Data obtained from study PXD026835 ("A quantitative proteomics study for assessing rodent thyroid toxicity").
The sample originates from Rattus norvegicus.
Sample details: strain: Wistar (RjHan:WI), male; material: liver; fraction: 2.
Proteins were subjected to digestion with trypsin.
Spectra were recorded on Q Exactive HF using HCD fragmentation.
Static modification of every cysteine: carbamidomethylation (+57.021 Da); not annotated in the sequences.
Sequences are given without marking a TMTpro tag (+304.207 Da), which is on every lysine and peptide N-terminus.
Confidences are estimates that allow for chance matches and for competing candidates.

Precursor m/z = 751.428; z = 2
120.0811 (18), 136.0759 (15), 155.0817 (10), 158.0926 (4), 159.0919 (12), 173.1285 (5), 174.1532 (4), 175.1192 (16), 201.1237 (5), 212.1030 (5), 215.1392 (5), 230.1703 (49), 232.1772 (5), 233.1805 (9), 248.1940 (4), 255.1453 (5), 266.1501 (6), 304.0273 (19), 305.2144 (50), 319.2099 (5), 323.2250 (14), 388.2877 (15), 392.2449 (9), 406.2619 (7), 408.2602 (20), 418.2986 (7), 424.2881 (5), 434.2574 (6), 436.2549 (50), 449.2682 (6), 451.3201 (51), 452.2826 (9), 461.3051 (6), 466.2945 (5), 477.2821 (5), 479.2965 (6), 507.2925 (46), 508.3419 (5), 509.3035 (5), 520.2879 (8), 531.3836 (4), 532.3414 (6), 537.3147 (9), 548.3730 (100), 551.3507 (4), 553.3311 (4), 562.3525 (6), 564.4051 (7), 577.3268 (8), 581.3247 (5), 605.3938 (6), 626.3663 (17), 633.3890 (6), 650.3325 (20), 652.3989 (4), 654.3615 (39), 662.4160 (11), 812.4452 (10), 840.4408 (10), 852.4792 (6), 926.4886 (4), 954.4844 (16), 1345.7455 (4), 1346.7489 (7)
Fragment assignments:
451.3201: y1 +K
548.3730: y2 +P
662.4160: y3 +N
436.2549: b1 +M
507.2925: b2 +A
654.3615: b3 +F
840.4408: b4 +W
954.4844: b5 +N
408.2602: a1
479.2965: a2
626.3663: a3
812.4452: a4
926.4886: a5
212.1030: int NP
120.0811: immonium F
159.0919: immonium W
305.2144: whole tag
Suggested sequence: MAFWNPK
Confidence: 99%
Not ruled out: none
Calculated mass: 1500.8408 Da | Intensity explained: 55% | Cleavages seen: 6 of 6 | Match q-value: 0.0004 | Order not fixed by the main ion series: none